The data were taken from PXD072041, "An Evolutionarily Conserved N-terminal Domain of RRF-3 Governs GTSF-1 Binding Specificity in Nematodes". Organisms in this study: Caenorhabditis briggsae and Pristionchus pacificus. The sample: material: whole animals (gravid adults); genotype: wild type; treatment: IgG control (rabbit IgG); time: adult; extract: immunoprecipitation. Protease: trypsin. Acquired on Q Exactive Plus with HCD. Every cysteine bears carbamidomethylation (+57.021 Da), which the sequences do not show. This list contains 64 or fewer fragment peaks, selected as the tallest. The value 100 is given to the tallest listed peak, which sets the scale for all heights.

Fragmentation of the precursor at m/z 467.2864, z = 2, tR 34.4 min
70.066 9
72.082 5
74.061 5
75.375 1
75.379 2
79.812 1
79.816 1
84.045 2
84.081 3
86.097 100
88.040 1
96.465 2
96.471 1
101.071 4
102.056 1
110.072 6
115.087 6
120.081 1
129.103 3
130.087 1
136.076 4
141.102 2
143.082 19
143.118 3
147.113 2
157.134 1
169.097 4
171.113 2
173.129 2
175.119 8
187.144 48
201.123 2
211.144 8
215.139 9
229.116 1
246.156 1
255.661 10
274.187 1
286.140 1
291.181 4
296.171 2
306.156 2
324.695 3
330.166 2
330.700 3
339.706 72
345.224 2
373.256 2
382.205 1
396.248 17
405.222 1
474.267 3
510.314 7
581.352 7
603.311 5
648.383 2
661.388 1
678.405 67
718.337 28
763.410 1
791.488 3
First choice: AALPAHVVR
Certainty: 0.99
Alternatives: none in contention
Mods: none
Precursor error: +2.8 ppm
Share of listed intensity explained: 69%
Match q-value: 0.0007
Observed mass: 932.558 Da
Annotation: {"P immonium": 70.07, "V immonium": 72.08, "L/I immonium": 86.10, "H immonium": 110.07, "a2": 115.09, "internal-PA-CO": 141.10, "b2": 143.08, "internal-PA": 169.10, "y1": 175.12, "internal-LP": 211.14, "y4^2+": 255.66, "y2": 274.19, "y5^2+": 291.18, "internal-PAH": 306.16, "y6^2+": 339.71, "y3": 373.26, "y7^2+": 396.25, "internal-PAHV": 405.22, "y4": 510.31, "y5": 581.35, "y6": 678.41, "y7": 791.49}
Probably co-isolated: TLDEEVAR, 2+, precursor 466.74. Ions: b2 215.14, y2 246.16, b3 330.17, y3 345.22, y4 474.27, y5 603.31, y6 718.34